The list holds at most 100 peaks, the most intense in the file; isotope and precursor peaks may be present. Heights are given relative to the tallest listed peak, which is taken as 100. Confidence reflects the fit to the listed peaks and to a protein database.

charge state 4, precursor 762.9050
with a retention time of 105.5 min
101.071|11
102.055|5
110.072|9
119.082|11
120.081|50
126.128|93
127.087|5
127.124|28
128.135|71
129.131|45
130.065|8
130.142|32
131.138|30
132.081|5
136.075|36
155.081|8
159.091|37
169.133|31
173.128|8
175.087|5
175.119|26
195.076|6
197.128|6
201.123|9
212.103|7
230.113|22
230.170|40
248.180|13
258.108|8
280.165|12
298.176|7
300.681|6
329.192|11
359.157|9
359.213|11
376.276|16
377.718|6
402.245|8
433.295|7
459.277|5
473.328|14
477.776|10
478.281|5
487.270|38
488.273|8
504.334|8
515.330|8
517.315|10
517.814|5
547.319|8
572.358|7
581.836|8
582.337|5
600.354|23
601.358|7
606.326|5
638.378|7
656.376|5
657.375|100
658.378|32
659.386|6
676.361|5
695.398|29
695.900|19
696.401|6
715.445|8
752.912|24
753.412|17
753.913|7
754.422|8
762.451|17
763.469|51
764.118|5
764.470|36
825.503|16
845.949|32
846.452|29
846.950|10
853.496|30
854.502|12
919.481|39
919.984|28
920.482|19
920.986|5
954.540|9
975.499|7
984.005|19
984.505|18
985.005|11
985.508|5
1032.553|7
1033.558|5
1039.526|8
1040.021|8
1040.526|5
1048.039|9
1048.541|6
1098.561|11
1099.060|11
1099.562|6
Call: [TMT6plex]-EQLGPVTQEFWDNLEK[TMT6plex]ETASLR
Probability: 0.99
Molecular formula: C130[13C]8H216N32[15N]2O43; Monoisotopic mass: 3047.5970 Da; Precursor mass error: -2.0 ppm; Explained intensity: 80%; Bonds covered: 17 of 21; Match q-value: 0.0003; Protein: Apolipoprotein A-I (APOA1, P15497); Residues: 85-106; Organism: Bos taurus; Neutral mass: 3047.591 Da
Fragment ions: 101.071 immonium Q | 102.055 immonium E | 120.081 immonium F | 126.128 reporter | 127.087 int GP-CO | 127.124 reporter | 128.135 reporter | 129.131 reporter | 130.142 reporter | 131.138 reporter | 155.081 int GP | 159.091 immonium W | 169.133 int PV-CO | 173.128 int VT-CO | 175.119 y1 | 197.128 int PV | 201.123 int VT | 212.103 int TQ-H2O | 230.113 int TQ | 230.170 whole tag | 258.108 int QE | 280.165 int PVT-H2O | 298.176 int PVT | 359.157 int TQE | 359.213 b1 | 459.277 a2 | 487.270 b2 | 488.273 b2 iso1 | 517.315 y7 2+ | 517.814 y7 2+ iso1 | 547.319 y5 | 572.358 a3 | 581.836 y8 2+ | 582.337 y8 2+ iso1 | 600.354 b3 | 601.358 b3 iso1 | 638.378 y9 2+ | 657.375 b4 | 658.378 b4 iso1 | 659.386 b4 iso2 | 676.361 y6 | 695.398 y10 2+ | 695.900 y10 2+ iso1 | 696.401 y10 2+ iso2 | 752.912 y11 2+ | 753.412 y11 2+ iso1 | 753.913 y11 2+ iso2 | 825.503 a6 | 845.949 y12 2+ | 846.452 y12 2+ iso1 | 846.950 y12 2+ iso2 | 853.496 b6 | 854.502 b6 iso1 | 919.481 y13 2+ | 919.984 y13 2+ iso1 | 920.482 y13 2+ iso2 | 920.986 y13 2+ iso3 | 954.540 b7 | 975.499 y14-NH3 2+ | 984.005 y14 2+ | 984.505 y14 2+ iso1 | 985.005 y14 2+ iso2 | 985.508 y14 2+ iso3 | 1039.526 y15-NH3 2+ | 1040.021 y15-NH3 2+ iso1 | 1040.526 y15-NH3 2+ iso2 | 1048.039 y15 2+ | 1048.541 y15 2+ iso1 | 1098.561 y16 2+ | 1099.060 y16 2+ iso1 | 1099.562 y16 2+ iso2

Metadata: Biological source: Bos taurus. Recorded for this sample: material: serum. Enzyme: trypsin. The data come from Q Exactive.